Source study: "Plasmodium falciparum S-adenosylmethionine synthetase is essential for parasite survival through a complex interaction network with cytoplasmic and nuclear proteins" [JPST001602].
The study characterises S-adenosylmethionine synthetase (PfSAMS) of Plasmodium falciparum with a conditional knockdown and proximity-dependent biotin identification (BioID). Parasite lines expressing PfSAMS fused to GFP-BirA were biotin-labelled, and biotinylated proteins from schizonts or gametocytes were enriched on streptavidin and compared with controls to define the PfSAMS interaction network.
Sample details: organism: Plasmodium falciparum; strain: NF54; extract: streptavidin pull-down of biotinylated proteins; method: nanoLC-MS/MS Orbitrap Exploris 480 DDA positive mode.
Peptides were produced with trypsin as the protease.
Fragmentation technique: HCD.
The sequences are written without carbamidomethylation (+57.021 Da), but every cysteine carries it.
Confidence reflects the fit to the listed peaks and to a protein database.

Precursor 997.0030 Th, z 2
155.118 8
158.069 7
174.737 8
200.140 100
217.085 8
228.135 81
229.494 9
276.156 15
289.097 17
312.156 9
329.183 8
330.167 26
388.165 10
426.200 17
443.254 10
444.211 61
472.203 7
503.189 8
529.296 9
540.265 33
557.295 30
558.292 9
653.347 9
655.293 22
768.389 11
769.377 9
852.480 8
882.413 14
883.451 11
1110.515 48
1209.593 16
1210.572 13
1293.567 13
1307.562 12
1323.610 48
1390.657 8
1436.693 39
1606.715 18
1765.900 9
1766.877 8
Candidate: NITDIINVNNNIDTYEK
Confidence in the match: 99%
Modified residues: none | Calculated monoisotopic mass: 1991.9800 Da | Intensity explained: 78% | Bonds covered: 12 of 16 | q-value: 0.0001 | Measured neutral mass: 1991.991 Da
Marked peaks: 276.156 [y2 +EK], 540.265 [y4 +TY], 655.293 [y5 +D], 768.389 [y6 +I], 882.413 [y7 +N], 1110.515 [y9 +NN], 1209.593 [y10 +V], 1323.610 [y11 +N], 1436.693 [y12 +I], 883.451 [y15^2 +TDI], 228.135 [b2 +NI], 329.183 [b3 +T], 444.211 [b4 +D], 557.295 [b5 +I], 312.156 [b3-17], 426.200 [b4-18], 653.347 [b6-17], 200.140 [a2], 529.296 [a5], 217.085 [int TD], 330.167 [int ITD], 443.254 [int ITDI]